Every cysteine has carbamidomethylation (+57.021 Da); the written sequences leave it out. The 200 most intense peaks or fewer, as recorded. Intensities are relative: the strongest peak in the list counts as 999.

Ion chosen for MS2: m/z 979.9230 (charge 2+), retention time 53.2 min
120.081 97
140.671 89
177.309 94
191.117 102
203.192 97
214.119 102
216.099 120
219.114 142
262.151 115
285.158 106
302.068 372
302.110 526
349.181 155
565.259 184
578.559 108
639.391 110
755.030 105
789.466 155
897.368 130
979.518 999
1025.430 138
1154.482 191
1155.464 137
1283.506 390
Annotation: 262.151 y2, 349.181 y3, 565.259 y5, 897.368 y8, 1025.430 y9, 1154.482 y10, 1283.506 y11, 219.114 b2, 191.117 a2, 216.099 int. SQ, 120.081 immonium F
Match: FAESQLEEQNSMSESSR
Probability: 0.99
Could also be: none in contention
Mods: none | Mass error: -0.5 ppm | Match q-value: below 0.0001 | Species: Liquorilactobacillus hordei | Measured neutral mass: 1957.831 Da | Residues whose order the peaks leave open: F1-A2, E3-L6, N10-M12, S13-E14, S16-R17

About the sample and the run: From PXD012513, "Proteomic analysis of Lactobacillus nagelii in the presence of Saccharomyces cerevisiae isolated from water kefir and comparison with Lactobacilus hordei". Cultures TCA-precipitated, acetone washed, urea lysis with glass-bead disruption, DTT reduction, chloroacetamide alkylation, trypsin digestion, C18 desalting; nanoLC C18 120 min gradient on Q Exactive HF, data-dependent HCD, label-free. Sample details: organism: Liquorilactobacillus hordei; strain: TMW 1.1822; material: whole culture cells; treatment: none (single culture); time: 10 hour; medium: water kefir medium. Proteins were cut into peptides with trypsin. MS2 spectra: HCD, acquired on Q Exactive HF.